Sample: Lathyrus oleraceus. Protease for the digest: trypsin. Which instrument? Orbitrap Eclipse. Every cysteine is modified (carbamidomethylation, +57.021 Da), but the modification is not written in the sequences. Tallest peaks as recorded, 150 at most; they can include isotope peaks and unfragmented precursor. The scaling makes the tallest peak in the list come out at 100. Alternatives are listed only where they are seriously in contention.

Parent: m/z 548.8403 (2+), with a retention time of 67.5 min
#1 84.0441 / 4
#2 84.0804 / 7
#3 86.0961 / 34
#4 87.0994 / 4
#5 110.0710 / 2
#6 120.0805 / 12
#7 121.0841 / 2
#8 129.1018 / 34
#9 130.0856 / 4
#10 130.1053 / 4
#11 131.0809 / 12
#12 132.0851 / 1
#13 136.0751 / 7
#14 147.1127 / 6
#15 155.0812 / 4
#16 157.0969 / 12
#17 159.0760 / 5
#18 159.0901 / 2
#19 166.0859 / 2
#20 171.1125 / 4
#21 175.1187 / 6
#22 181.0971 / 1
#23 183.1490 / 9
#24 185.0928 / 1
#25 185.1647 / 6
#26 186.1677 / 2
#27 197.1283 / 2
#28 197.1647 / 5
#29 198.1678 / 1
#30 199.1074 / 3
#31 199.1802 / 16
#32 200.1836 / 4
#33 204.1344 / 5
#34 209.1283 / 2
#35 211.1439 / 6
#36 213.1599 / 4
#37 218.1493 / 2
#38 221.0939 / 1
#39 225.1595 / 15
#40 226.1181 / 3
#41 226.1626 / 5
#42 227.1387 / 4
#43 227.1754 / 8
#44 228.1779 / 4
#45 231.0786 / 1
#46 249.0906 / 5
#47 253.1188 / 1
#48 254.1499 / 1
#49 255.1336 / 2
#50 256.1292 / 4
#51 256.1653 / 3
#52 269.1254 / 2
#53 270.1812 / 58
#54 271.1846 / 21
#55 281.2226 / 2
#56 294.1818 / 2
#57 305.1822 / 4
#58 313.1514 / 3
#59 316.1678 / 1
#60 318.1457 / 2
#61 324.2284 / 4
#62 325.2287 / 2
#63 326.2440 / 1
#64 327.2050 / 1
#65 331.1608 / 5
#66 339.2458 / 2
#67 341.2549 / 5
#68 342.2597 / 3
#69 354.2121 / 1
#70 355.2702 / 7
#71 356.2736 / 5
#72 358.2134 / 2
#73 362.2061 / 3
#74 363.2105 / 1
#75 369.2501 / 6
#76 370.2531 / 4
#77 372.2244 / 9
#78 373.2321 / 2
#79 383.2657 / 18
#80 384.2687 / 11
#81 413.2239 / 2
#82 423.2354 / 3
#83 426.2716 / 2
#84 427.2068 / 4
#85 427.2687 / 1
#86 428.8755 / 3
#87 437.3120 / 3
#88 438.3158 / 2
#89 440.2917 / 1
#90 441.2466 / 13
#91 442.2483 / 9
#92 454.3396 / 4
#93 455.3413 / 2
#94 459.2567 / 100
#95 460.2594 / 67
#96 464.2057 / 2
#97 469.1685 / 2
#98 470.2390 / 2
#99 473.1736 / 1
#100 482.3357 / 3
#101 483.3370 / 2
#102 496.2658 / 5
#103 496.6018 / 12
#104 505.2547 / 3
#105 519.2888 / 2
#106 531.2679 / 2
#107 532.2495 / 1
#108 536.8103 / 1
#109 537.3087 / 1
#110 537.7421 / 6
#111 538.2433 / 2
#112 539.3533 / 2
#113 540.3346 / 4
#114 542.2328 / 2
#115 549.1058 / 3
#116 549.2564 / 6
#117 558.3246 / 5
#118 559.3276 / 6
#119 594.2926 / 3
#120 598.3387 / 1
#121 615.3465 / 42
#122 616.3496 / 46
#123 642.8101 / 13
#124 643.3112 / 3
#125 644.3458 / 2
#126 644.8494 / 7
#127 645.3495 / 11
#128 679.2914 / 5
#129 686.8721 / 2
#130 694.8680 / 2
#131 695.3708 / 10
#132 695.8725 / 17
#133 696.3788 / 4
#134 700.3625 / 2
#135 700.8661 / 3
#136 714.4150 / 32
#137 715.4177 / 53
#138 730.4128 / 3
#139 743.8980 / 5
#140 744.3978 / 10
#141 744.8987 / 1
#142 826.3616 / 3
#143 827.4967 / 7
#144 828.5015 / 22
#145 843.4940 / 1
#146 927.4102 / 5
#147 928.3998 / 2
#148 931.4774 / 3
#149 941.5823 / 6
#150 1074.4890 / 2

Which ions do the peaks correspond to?
147.1127 = y1 | 204.1344 = y2 | 305.1822 = y3 | 362.2061 = y4 | 459.2567 = y5 | 558.3246 = y6 | 615.3465 = y7 | 714.4150 = y8 | 827.4967 = y9 | 157.0969 = b2 | 270.1812 = b3 | 383.2657 = b4 | 482.3357 = b5 | 539.3533 = b6 | 130.0856 = y1-NH3 | 441.2466 = y5-H2O | 129.1018 = a2 | 355.2702 = a4 | 454.3396 = a5 | 131.0809 = internal GT-CO | 155.0812 = internal PG | 159.0760 = internal GT | 185.1647 = internal VL-CO | 197.1283 = internal VP | 199.1802 = internal LL-CO | 213.1599 = internal VL | 227.1754 = internal LL | 254.1499 = internal GVP | 256.1292 = internal PGT | 256.1653 = internal VGV | 313.1514 = internal PGTG | 326.2440 = internal VLL | 369.2501 = internal LVGV | 84.0804 = immonium K-NH3 | 86.0961 = immonium L/I | 87.0994 = immonium L/I M+1 | 130.1053 = a2 M+1 | 132.0851 = internal GT-CO M+1 | 186.1677 = internal VL-CO M+1 | 200.1836 = internal LL-CO M+1 | 271.1846 = b3 M+1 | 363.2105 = y4 M+1

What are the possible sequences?
* GVLLVGVPGTGK, very high, 99%

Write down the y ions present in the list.
y1, y2, y3, y4, y5, y6, y7, y8 and y9.

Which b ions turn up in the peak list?
b2, b3, b4, b5 and b6.